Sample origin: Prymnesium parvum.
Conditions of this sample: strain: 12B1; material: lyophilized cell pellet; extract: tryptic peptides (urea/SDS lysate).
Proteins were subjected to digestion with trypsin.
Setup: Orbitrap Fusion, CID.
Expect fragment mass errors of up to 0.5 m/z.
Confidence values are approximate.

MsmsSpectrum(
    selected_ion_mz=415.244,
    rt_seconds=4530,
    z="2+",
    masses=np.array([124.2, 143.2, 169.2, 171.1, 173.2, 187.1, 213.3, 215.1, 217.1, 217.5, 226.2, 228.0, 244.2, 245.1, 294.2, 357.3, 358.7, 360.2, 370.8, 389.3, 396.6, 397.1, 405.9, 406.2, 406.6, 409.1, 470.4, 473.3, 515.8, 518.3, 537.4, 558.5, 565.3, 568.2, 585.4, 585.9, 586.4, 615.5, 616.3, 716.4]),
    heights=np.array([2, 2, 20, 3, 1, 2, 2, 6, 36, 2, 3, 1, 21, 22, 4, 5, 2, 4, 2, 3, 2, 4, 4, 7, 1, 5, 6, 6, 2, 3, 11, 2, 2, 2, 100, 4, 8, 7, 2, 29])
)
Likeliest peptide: IMDLIPK - firm, 99%
Modified residues: none | Formula: C38H68N8O10S | Calculated monoisotopic mass: 828.4779 Da | Explained intensity: 71% | Bond coverage: 5 of 6 | Source protein: fructose-bisphosphatase (AB1Y20_004651, A0AB34IX64) | Location: 389-395 | Protein's organism: Prymnesium parvum
Fragment matches:
ion	m/z
a2	217.1
y2-H2O	226.2
y2	244.2
b2	245.1
y3	357.3
b3	360.2
parent-H2O^2+	406.2
y4	470.4
b4	473.3
y5	585.4
b5	586.4
y6	716.4